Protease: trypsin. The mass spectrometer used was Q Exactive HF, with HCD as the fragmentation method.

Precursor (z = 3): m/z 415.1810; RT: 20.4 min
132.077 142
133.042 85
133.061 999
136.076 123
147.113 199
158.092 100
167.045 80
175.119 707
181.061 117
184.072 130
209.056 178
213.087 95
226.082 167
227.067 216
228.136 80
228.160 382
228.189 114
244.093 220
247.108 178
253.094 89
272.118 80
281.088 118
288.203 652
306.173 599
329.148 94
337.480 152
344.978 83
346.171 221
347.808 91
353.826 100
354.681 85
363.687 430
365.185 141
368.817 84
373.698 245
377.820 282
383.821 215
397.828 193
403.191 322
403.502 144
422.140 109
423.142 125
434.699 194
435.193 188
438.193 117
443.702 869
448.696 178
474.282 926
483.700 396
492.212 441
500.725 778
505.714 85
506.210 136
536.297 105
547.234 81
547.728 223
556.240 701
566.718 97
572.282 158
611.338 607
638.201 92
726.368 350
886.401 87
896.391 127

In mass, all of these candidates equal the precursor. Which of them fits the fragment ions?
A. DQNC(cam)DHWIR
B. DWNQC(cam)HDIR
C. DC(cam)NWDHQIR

A fits best. Matched b and y ion counts: 11 for A, 2 for B and 2 for C.

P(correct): 99%
Ions assigned:
| m/z | ion |
|---|---|
| 133.04 | imm. C(cam) |
| 158.09 | y1-NH3+ |
| 175.12 | y1+ |
| 226.08 | b2-H2O+ |
| 227.07 | b2-NH3+ |
| 244.09 | b2+ |
| 253.09 | int DH |
| 288.20 | y2+ |
| 306.17 | y4++ |
| 354.68 | y5-H2O++ |
| 363.69 | y5++ |
| 434.70 | y6-H2O++ |
| 435.19 | y6-NH3++ |
| 443.70 | y6++ |
| 474.28 | y3+ |
| 492.21 | y7-NH3++ |
| 500.73 | y7++ |
| 556.24 | y8-NH3++ |
| 611.34 | y4+ |
| 726.37 | y5+ |
| 886.40 | y6+ |